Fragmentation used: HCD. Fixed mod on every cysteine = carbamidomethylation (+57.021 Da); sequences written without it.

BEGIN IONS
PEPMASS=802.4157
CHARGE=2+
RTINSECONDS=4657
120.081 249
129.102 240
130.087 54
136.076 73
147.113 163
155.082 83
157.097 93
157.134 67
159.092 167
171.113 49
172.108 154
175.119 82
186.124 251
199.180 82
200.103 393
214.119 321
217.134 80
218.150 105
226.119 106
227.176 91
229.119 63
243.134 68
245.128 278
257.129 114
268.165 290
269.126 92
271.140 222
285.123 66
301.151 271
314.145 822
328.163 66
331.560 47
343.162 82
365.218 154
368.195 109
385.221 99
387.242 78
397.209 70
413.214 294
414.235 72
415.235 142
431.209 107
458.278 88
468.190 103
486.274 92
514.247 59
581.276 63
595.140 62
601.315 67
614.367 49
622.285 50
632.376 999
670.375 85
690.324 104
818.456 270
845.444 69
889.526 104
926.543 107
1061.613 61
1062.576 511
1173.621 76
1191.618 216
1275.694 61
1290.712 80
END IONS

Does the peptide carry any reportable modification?
Yes. Modification list: carbamylation on the N-terminus.

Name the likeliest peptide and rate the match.
[Carbamyl]-GVNVEPFWPGLFAK (prob. 0.99)

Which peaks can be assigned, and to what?
immonium F at 120.081 | y(1)-H2O at 129.102 | y(1)-NH3 at 130.087 | y(1) at 147.113 | internal PG at 155.082 | immonium W at 159.092 | internal GL at 171.113 | a(2) at 172.108 | internal VN-CO at 186.124 | b(2) at 200.103 | internal VN at 214.119 | internal PF-CO at 217.134 | y(2) at 218.150 | internal VE at 229.119 | internal PF at 245.128 | internal PGL at 268.165 | b(3) at 314.145 | internal NVE at 343.162 | y(3) at 365.218 | a(4) at 385.221 | b(4) at 413.214 | internal PGLF at 415.235 | internal PFW at 431.209 | internal PGLFA at 486.274 | b(6)-NH3 at 622.285 | y(6) at 632.376 | y(7) at 818.456 | y(9) at 1062.576 | y(10) at 1191.618

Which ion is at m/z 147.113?
The peak at m/z 147.113 is the ion y(1), which here means the last residue (K), charge 1+.

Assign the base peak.
Ion y(6) is the peak at m/z 632.376: the last 6 residues (PGLFAK), charge 1+.